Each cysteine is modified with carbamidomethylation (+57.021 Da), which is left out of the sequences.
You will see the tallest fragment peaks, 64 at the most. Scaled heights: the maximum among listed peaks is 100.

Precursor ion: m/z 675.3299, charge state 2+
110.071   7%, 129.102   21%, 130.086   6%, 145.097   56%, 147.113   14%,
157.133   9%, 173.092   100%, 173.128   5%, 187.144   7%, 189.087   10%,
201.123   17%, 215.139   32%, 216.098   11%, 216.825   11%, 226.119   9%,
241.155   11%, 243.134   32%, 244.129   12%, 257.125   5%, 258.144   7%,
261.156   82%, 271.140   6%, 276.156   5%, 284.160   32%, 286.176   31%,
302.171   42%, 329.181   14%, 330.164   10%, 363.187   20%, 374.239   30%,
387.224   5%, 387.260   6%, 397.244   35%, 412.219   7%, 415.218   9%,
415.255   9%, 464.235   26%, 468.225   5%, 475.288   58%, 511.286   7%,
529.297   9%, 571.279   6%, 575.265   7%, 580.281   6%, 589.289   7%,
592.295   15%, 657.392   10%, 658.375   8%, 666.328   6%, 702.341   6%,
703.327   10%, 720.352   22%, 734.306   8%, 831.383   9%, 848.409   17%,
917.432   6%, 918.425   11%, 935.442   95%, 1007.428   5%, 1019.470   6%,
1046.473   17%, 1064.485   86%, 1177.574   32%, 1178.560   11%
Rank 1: TAIESQQQTSEK (prob. 0.99)
Modified residues: none
Calculated mass: 1348.6470 Da
Error: -1.3 ppm
Backbone bonds with an ion: 10 of 11
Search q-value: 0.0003
Observed mass: 1348.645 Da
Marked peaks: 129.10 -> y1-H2O, 130.09 -> y1-NH3, 145.10 -> a2, 147.11 -> y1, 173.09 -> b2, 189.09 -> int TS, 215.14 -> int IE-CO, 216.10 -> int SQ, 243.13 -> int IE, 257.13 -> int QQ, 258.14 -> y2-H2O, 276.16 -> y2, 286.18 -> b3, 330.16 -> int IES, 363.19 -> y3, 387.22 -> a4, 415.22 -> b4, 464.24 -> y4, 468.23 -> y8²⁺, 575.27 -> y5-NH3, 580.28 -> y10-H2O²⁺, 589.29 -> y10²⁺, 592.30 -> y5, 666.33 -> parent-H2O²⁺, 702.34 -> y6-H2O, 703.33 -> y6-NH3, 720.35 -> y6, 831.38 -> y7-NH3, 848.41 -> y7, 917.43 -> y8-H2O, 935.44 -> y8, 1046.47 -> y9-H2O, 1064.49 -> y9, 1177.57 -> y10

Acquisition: Species sampled: Phaffia rhodozyma. The sample: strain: CBS 6938; material: cells; time: 12 h culture; extract: K-ε-GG ubiquitin remnant peptide enrichment. The protein sample was treated with trypsin for digestion. The spectra come from Q Exactive HF-X, and fragmentation was by HCD.